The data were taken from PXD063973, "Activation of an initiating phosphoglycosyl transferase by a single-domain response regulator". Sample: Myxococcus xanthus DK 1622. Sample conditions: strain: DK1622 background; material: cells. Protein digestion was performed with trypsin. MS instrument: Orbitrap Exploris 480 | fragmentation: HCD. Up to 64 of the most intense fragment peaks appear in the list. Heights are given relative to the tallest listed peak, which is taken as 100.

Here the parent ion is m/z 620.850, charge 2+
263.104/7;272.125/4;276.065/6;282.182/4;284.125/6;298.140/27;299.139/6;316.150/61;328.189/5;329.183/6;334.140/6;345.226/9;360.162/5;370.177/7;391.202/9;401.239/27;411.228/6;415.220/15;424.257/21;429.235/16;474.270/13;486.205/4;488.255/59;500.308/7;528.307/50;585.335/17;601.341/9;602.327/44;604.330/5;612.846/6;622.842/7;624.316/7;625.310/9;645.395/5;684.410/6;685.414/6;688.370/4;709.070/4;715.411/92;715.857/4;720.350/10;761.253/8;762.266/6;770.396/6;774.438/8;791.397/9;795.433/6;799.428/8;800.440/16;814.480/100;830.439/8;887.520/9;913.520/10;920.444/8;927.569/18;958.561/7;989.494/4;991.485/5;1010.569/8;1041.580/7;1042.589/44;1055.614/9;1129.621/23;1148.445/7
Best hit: LSGALDVPALER
Confidence in the match: highly likely, 90%
Chemical formula: C54H93N15O18 | Intensity explained: 6% | Bond coverage: 4 of 11 | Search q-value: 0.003 | Protein's organism: Myxococcus xanthus | Observed mass: 1239.685 Da | Residues the ladder does not order: L1-A4, P8-R12
Marked peaks: 329.183 b4, 424.257 b5-H2O, 585.335 y5, 684.410 y6, 799.428 y7